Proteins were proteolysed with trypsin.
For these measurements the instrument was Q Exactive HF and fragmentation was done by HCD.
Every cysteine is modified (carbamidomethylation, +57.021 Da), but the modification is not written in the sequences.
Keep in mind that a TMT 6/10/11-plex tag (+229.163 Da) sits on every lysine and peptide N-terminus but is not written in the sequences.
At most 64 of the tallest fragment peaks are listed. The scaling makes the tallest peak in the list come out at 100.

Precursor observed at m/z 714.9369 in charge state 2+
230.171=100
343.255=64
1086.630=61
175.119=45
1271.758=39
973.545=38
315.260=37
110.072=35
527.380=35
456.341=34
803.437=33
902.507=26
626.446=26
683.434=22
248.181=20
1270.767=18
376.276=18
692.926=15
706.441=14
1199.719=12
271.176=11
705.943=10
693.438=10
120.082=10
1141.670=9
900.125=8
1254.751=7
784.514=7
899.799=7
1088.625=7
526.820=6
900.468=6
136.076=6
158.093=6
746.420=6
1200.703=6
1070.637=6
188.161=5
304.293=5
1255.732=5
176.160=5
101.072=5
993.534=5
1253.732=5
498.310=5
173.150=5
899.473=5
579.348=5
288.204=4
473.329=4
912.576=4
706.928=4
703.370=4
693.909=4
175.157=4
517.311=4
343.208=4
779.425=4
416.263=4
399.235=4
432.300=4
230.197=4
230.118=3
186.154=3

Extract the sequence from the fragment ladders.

The precursor at m/z 714.9369 with charge 2+ has a neutral mass of 1427.859 Da.

Starting from water plus a proton (19.018), the y series reads from the C-terminus:
y1 175.119: +156.101 = R
y2 288.204: +113.085 = L/I
y(n) 416.263: +128.059 = a mass that would fit Q, or A + G
y(n) 517.311: +101.048 = T
y(n) 746.420: +229.109 = a mass that would fit Q + T
y(n) 803.437: +57.017 = G
y(n) 902.507: +99.070 = V
y(n) 973.545: +71.038 = A
y(n) 1086.630: +113.085 = L/I
What is left from the last y ion to MH+: 342.24 = L/I with the terminal +229.16

Beginning at a proton (1.007), read the b ions from the N-terminus:
b1 343.255: +342.248 = L/I with the terminal +229.16
b2 456.341: +113.086 = L/I
b3 527.380: +71.039 = A
b4 626.446: +99.066 = V
b6 784.514: +158.068 = a mass that would fit A + S, or G + T
b7 912.576: +128.062 = Q
b9 1070.637: +158.061 = a mass that would fit A + S, or G + T
b10 1141.670: +71.033 = A
b11 1254.751: +113.081 = L/I
(MH+ - H2O) less the final b ion: 156.10 = R

Given the precursor mass, the b ion at 784.514 and the y ion at 746.420 break bonds that are 101.06 apart: T
Given the precursor mass, the b ion at 1070.637 and the y ion at 416.263 break bonds that are 57.03 apart: G

Matched to ILAVGTQTGALR, 1427.866 Da calc. The masses do not tell L from I, so that choice is not read from the ladders.

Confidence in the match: 90%
Interpreted peaks: {"175.12": "y1+", "288.20": "y2+", "416.26": "y4+", "517.31": "y5+", "746.42": "y7+", "803.44": "y8+", "902.51": "y9+", "973.55": "y10+", "1086.63": "y11+", "343.26": "b1+", "456.34": "b2+", "527.38": "b3+", "626.45": "b4+", "784.51": "b6+", "912.58": "b7+", "1070.64": "b9+", "1141.67": "b10+", "1254.75": "b11+", "158.09": "y1-NH3+", "271.18": "y2-NH3+", "399.24": "y4-NH3+", "315.26": "a1+", "705.94": "p-H2O++", "101.07": "Q immonium", "230.17": "cleaved tag", "706.44": "p-H2O++ isotope"}